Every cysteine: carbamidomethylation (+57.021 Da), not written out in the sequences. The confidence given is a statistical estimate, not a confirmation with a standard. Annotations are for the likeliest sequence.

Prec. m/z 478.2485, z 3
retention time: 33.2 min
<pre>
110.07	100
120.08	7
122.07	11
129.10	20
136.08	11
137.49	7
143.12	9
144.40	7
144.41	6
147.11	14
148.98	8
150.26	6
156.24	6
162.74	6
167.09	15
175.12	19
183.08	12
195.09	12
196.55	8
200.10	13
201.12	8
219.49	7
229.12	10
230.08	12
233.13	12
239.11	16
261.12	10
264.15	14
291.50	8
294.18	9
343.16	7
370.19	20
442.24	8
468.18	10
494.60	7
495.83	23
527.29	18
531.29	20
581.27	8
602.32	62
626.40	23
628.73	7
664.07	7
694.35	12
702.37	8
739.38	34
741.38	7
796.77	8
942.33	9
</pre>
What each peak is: 175.12: y1 +R; 531.29: y4 +ENI; 602.32: y5 +A; 739.38: y6 +H; 370.19: y6++; 239.11: b2 +TH; 468.18: b4 +ND; 581.27: b5 +L; 694.35: b6 +L; 201.12: internal DL-CO; 229.12: internal DL; 230.08: internal ND; 343.16: internal NDL; 110.07: imm H
ID: THNDLLHAENIR - near certain, 99%
Formula: C60H97N21O20
Explained intensity: 48%
Bond coverage: 7 of 11
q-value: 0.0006
From protein: Ezrin a (EZR, A0A671WU50)
Neutral mass: 1431.724 Da
Residues the ladder does not order: T1-H2, N3-D4, E9-I11

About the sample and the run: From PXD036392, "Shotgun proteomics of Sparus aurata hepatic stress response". The analysed material came from Sparus aurata. Peptides were produced with trypsin as the protease. Instrument = Q Exactive.